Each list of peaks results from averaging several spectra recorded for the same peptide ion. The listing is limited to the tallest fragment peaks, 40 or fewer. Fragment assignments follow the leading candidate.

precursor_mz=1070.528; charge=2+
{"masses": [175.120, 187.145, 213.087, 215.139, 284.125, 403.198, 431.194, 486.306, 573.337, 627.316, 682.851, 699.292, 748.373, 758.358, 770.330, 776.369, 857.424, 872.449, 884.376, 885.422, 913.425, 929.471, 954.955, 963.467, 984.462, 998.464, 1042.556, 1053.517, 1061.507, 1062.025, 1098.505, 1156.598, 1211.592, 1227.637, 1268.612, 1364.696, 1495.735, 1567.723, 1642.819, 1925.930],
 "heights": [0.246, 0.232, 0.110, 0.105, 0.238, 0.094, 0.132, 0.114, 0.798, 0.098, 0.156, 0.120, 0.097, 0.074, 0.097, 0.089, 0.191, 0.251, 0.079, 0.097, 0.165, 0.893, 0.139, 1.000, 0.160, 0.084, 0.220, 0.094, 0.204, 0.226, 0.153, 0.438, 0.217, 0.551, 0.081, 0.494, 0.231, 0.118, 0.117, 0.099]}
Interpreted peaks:
175.120,y1
486.306,y4
573.337,y5
872.449,y8
929.471,y9
1042.556,y10
1156.598,y11
1227.637,y12
1364.696,y13
682.851,y13++
1495.735,y14
748.373,y14++
857.424,y16++
1925.930,y18
963.467,y18++
215.139,b2
776.369,b7
913.425,b8
984.462,b9
1098.505,b10
1211.592,b11
1268.612,b12
1567.723,b15
954.955,y18-NH3++
627.316,b6-H2O
758.358,b7-H2O
187.145,a2
885.422,a8
1062.025,p-NH3++
213.087,internal PD
284.125,internal PDA
431.194,internal PDAF
699.292,internal PDAFMH
Candidate peptides:
- TLPDAFMHANIGPSDSPITR (99%)
PTMs: none
Molecular formula: C93H146N26O30S
Bond coverage: 12 of 19
Source protein: Uncharacterized protein YjjI (yjjI, P37342)
Organism: Escherichia coli
Residues the ladder does not order: T1-L2, P3-D4, A5-F6, P13-D15, P17-T19

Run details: Organism: Escherichia coli. The technique used to fragment the peptides was HCD.